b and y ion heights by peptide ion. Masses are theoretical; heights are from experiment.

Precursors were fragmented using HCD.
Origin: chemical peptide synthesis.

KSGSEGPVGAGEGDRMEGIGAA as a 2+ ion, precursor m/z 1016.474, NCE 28
• 216.134 | 9 = b2+
• 273.156 | 9 = b3+
• 360.188 | 8 = b4+
• 388.219 | 5 = y5+
• 489.230 | 43 = b5+
• 546.252 | 22 = b6+
• 742.373 | 47 = b8+
• 743.851 | 8 = y16++
• 799.394 | 12 = b9+
• 804.403 | 56 = y8+
• 822.868 | 66 = b17++
• 851.378 | 20 = b18++
• 870.432 | 29 = b10+
• 907.921 | 100 = b19++
• 908.910 | 15 = y20++
• 936.431 | 41 = b20++
• 952.426 | 32 = y21++
• 971.950 | 100 = b21++
• 976.452 | 41 = y10+
• 1056.496 | 22 = b12+
• 1105.494 | 6 = y11+
• 1162.516 | 38 = y12+
• 1228.544 | 17 = b14+
• 1233.553 | 14 = y13+
• 1290.574 | 55 = y14+
• 1486.695 | 14 = y16+
• 1543.717 | 15 = y17+

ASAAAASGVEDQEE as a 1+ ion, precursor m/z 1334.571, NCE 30
• 230.114 | 24 = b3+
• 301.151 | 55 = b4+
• 372.188 | 100 = b5+
• 443.225 | 48 = b6+
• 520.189 | 20 = y4+
• 530.257 | 30 = b7+
• 587.278 | 61 = b8+
• 649.231 | 23 = y5+
• 686.347 | 58 = b9+
• 805.321 | 32 = y7+
• 815.389 | 44 = b10+
• 892.353 | 28 = y8+
• 1187.517 | 19 = b13+

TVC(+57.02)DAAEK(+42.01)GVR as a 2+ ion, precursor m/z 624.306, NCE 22
• 175.119 | 5 = y1+
• 201.123 | 21 = b2+
• 274.187 | 2 = y2+
• 331.209 | 9 = y3+
• 361.154 | 9 = b3+
• 476.181 | 4 = b4+
• 501.314 | 8 = y4+
• 524.248 | 100 = y9++
• 547.218 | 4 = b5+
• 573.782 | 4 = y10++
• 618.255 | 2 = b6+
• 630.357 | 12 = y5+
• 701.394 | 17 = y6+
• 747.298 | 2 = b7+
• 772.431 | 11 = y7+
• 887.458 | 18 = y8+
• 917.403 | 3 = b8+
• 974.425 | 1 = b9+
• 1047.489 | 49 = y9+
• 1073.493 | 2 = b10+

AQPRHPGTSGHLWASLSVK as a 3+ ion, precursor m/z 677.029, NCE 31
• 147.113 | 71 = y1+
• 200.103 | 29 = b2+
• 246.181 | 21 = y2+
• 333.213 | 21 = y3+
• 372.699 | 14 = b7++
• 446.297 | 7 = y4+
• 453.257 | 7 = b4+
• 466.738 | 7 = b9++
• 495.249 | 14 = b10++
• 520.798 | 14 = y9++
• 533.329 | 14 = y5+
• 563.779 | 100 = b11++
• 590.316 | 64 = b5+
• 604.366 | 29 = y6+
• 620.321 | 71 = b12++
• 713.360 | 29 = b13++
• 720.386 | 21 = y14++
• 744.390 | 7 = b7+
• 748.879 | 29 = b14++
• 790.446 | 71 = y7+
• 848.937 | 14 = b16++
• 892.453 | 29 = b17++
• 903.530 | 43 = y8+
• 915.492 | 79 = y17++
• 989.491 | 29 = b10+
• 1040.589 | 14 = y9+

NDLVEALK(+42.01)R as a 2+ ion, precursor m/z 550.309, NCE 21
• 175.119 | 5 = y1+
• 230.077 | 21 = b2+
• 343.161 | 72 = b3+
• 345.224 | 13 = y2+
• 379.232 | 1 = y6++
• 435.774 | 4 = y7++
• 442.230 | 34 = b4+
• 458.309 | 13 = y3+
• 529.346 | 25 = y4+
• 571.272 | 8 = b5+
• 642.309 | 5 = b6+
• 658.388 | 100 = y5+
• 755.393 | 3 = b7+
• 757.457 | 59 = y6+
• 870.541 | 17 = y7+

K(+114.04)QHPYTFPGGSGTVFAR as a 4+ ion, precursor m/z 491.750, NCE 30
• 175.119 | 26 = y1+
• 246.156 | 18 = y2+
• 246.650 | 3 = y4++
• 384.693 | 5 = b5++
• 390.861 | 2 = b9+++
• 393.224 | 100 = y3+
• 435.217 | 12 = b6++
• 474.749 | 2 = y10++
• 492.293 | 95 = y4+
• 508.263 | 17 = b3+
• 508.751 | 29 = b7++
• 557.277 | 7 = b8++
• 585.788 | 7 = b9++
• 593.341 | 21 = y5+
• 614.299 | 11 = b10++
• 650.362 | 26 = y6+
• 657.815 | 3 = b11++
• 737.394 | 7 = y7+
• 768.379 | 4 = b5+
• 794.416 | 7 = y8+
• 851.437 | 11 = y9+
• 861.423 | 17 = y16++
• 869.426 | 5 = b6+

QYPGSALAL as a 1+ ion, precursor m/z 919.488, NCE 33
• 203.139 | 6 = y2+
• 292.129 | 15 = b2+
• 316.223 | 2 = y3+
• 389.182 | 9 = b3+
• 446.203 | 2 = b4+
• 533.235 | 2 = b5+
• 604.273 | 7 = b6+
• 628.366 | 100 = y7+
• 717.357 | 7 = b7+
• 788.394 | 7 = b8+
• 791.430 | 4 = y8+

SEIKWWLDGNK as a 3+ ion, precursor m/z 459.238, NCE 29
• 147.113 | 15 = y1+
• 217.082 | 72 = b2+
• 261.156 | 9 = y2+
• 273.648 | 4 = y5++
• 318.177 | 63 = y3+
• 330.166 | 6 = b3+
• 415.713 | 2 = b6++
• 433.204 | 100 = y4+
• 458.261 | 7 = b4+
• 523.775 | 46 = y8++
• 546.288 | 65 = y5+
• 580.317 | 31 = y9++
• 644.340 | 13 = b5+
• 644.838 | 6 = y10++
• 732.367 | 43 = y6+
• 830.420 | 19 = b6+
• 918.447 | 84 = y7+
• 1046.542 | 5 = y8+

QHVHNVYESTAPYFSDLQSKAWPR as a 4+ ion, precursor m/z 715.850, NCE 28
• 175.119 | 3 = y1+
• 266.125 | 2 = b2+
• 272.172 | 9 = y2+
• 308.651 | 4 = b5++
• 358.185 | 7 = b6++
• 439.717 | 4 = b7++
• 458.251 | 5 = y3+
• 493.283 | 4 = y8++
• 502.252 | 1 = b4+
• 504.238 | 14 = b8++
• 529.288 | 6 = y4+
• 532.272 | 26 = y13+++
• 547.754 | 4 = b9++
• 550.796 | 2 = y9++
• 555.951 | 4 = y14+++
• 594.312 | 5 = y10++
• 598.278 | 4 = b10++
• 633.797 | 2 = b11++
• 657.383 | 2 = y5+
• 667.846 | 16 = y11++
• 715.363 | 11 = b6+
• 716.013 | 15 = y18+++
• 735.340 | 2 = b19+++
• 744.415 | 7 = y6+
• 749.378 | 17 = y12++
• 797.904 | 100 = y13++
• 833.423 | 17 = y14++
• 872.474 | 5 = y7+
• 878.427 | 2 = b7+
• 883.947 | 5 = y15++
• 927.463 | 10 = y16++
• 985.558 | 4 = y8+
• 991.984 | 6 = y17++
• 1007.469 | 2 = b8+
• 1073.516 | 3 = y18++
• 1100.585 | 3 = y9+
• 1187.617 | 5 = y10+
• 1248.601 | 2 = y21++
• 1266.586 | 2 = b11+
• 1334.685 | 4 = y11+
• 1594.801 | 2 = y13+

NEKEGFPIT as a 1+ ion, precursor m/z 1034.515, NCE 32
• 233.150 | 4 = y2+
• 244.093 | 27 = b2+
• 330.202 | 42 = y3+
• 372.188 | 13 = b3+
• 477.271 | 12 = y4+
• 501.230 | 57 = b4+
• 558.252 | 39 = b5+
• 663.335 | 3 = y6+
• 705.320 | 100 = b6+
• 791.430 | 19 = y7+
• 802.373 | 9 = b7+
• 915.457 | 15 = b8+
• 920.472 | 3 = y8+

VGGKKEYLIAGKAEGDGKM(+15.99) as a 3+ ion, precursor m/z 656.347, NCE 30
• 166.053 | 100 = y1+
• 342.214 | 10 = b4+
• 351.170 | 50 = y3+
• 426.200 | 20 = y8++
• 438.253 | 20 = b8++
• 454.711 | 30 = y9++
• 490.229 | 30 = y10++
• 494.795 | 30 = b9++
• 523.218 | 30 = y5+
• 530.313 | 20 = b10++
• 546.771 | 20 = y11++
• 599.351 | 10 = b6+
• 622.872 | 50 = b12++
• 652.261 | 20 = y6+
• 658.390 | 50 = b13++
• 722.912 | 40 = b14++
• 723.298 | 60 = y7+
• 749.366 | 20 = y14++
• 762.414 | 10 = b7+
• 808.936 | 70 = b16++
• 813.414 | 30 = y15++
• 837.446 | 30 = b17++
• 875.499 | 40 = b8+
• 901.494 | 80 = b18++
• 908.414 | 30 = y9+
• 979.451 | 40 = y10+
• 988.583 | 40 = b9+
• 1059.620 | 20 = b10+
• 1116.641 | 10 = b11+

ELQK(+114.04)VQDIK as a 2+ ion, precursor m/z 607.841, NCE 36
• 147.113 | 68 = y1+
• 243.134 | 6 = b2+
• 260.197 | 100 = y2+
• 371.193 | 8 = b3+
• 375.224 | 35 = y3+
• 503.282 | 45 = y4+
• 602.351 | 70 = y5+
• 613.330 | 3 = b4+
• 712.399 | 5 = b5+
• 844.489 | 46 = y6+
• 972.547 | 19 = y7+

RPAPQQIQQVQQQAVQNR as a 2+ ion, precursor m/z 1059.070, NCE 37
• 175.119 | 100 = y1+
• 254.161 | 33 = b2+
• 289.162 | 33 = y2+
• 325.198 | 33 = b3+
• 417.220 | 33 = y3+
• 516.289 | 33 = y4+
• 550.310 | 17 = b5+
• 573.823 | 33 = b10++
• 587.326 | 17 = y5+
• 678.368 | 17 = b6+
• 715.385 | 17 = y6+
• 765.910 | 17 = b13++
• 791.452 | 33 = b7+
• 801.429 | 17 = b14++
• 843.443 | 17 = y7+
• 919.511 | 33 = b8+
• 971.502 | 33 = y8+
• 1047.569 | 50 = b9+
• 1070.570 | 33 = y9+
• 1146.638 | 50 = b10+
• 1198.629 | 33 = y10+
• 1274.696 | 50 = b11+
• 1326.687 | 33 = y11+
• 1439.771 | 17 = y12+
• 1530.814 | 17 = b13+
• 1792.941 | 17 = y15+
• 1943.021 | 17 = b17+
• 1961.031 | 33 = y17+

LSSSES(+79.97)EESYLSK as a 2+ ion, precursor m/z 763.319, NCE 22
• 147.113 | 24 = y1+
• 201.123 | 52 = b2+
• 234.145 | 100 = y2+
• 288.155 | 8 = b3+
• 347.229 | 56 = y3+
• 375.187 | 9 = b4+
• 504.230 | 21 = b5+
• 510.292 | 26 = y4+
• 597.324 | 49 = y5+
• 619.745 | 12 = y10++
• 663.261 | 99 = y11++
• 706.777 | 46 = y12++
• 726.367 | 38 = y6+
• 855.409 | 16 = y7+
• 929.314 | 13 = b8+
• 1022.408 | 44 = y8+
• 1151.450 | 13 = y9+
• 1179.409 | 11 = b10+
• 1238.482 | 30 = y10+
• 1292.493 | 10 = b11+
• 1325.514 | 33 = y11+
• 1412.547 | 9 = y12+